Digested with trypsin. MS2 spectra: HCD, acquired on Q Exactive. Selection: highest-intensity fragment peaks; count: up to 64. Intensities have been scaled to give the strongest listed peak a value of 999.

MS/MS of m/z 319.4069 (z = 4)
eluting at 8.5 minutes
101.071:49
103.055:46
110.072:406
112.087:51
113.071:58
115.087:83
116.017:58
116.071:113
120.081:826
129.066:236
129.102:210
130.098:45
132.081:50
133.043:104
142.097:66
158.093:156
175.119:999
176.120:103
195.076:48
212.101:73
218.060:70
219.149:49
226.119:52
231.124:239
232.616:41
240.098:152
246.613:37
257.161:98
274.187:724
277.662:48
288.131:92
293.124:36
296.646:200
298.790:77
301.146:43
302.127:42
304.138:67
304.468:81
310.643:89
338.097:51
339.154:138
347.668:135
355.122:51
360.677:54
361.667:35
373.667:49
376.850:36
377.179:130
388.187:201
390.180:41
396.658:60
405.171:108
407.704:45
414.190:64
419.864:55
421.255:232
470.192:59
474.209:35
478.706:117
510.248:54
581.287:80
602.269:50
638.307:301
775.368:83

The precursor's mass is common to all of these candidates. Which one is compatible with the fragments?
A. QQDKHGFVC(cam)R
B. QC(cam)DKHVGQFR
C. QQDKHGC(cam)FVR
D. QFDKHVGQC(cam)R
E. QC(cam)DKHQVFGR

Option C. Ion types: b and y; matched: 6 for A, 1 for B, 8 for C, 1 for D and 1 for E.

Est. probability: 99%
Fragment matches: 175.12 y1 | 274.19 y2 | 421.26 y3 | 581.29 y4 | 638.31 y5 | 775.37 y6 | 388.19 y6²⁺ | 347.67 b6²⁺ | 158.09 y1-NH3 | 257.16 y2-NH3 | 240.10 b2-NH3 | 355.12 b3-NH3 | 310.64 b5-NH3²⁺ | 339.15 b6-NH3²⁺ | 101.07 a1 | 218.06 internal-GC(cam) | 110.07 Imm-H | 112.09 Imm-R-NH3 | 120.08 Imm-F | 133.04 Imm-C(cam) | 176.12 y1+i